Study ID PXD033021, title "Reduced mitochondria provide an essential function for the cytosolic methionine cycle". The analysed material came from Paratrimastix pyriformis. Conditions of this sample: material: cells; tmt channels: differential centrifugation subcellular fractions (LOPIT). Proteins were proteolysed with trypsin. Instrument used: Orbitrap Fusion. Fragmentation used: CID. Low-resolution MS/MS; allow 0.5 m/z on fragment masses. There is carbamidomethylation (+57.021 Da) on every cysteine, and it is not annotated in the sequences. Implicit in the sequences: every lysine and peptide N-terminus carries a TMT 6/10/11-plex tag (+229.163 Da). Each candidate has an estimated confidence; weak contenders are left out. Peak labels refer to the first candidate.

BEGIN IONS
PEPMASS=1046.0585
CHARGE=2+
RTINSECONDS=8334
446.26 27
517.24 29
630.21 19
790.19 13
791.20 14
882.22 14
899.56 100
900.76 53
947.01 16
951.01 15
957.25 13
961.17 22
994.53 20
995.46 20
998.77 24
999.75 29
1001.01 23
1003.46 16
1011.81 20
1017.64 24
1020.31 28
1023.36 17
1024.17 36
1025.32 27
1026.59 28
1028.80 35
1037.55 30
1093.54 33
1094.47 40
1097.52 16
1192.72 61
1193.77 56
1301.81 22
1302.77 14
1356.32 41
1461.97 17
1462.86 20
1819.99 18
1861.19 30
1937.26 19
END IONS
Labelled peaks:
446.26  b_2
517.24  b_3
899.56  y_8
900.76  y_8 isotope
994.53  b_7
998.77  y_9
1093.54  b_8
1192.72  b_9
1193.77  b_9 isotope
1301.81  y_12
1302.77  y_12 isotope
1461.97  y_13
Top hit: SEALCGFVVPIQTLDGR
How sure: high, 90%
Other candidates: none in contention
Formula: C89[13C]4H152N23[15N]O28S
Mass error: -0.4 ppm
Intensity explained: 41%
Cleavages seen: 7 of 16
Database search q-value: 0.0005
Neutral mass: 2090.102 Da
Order not shown by the fragments: S1-E2, G6-F7, P10-R17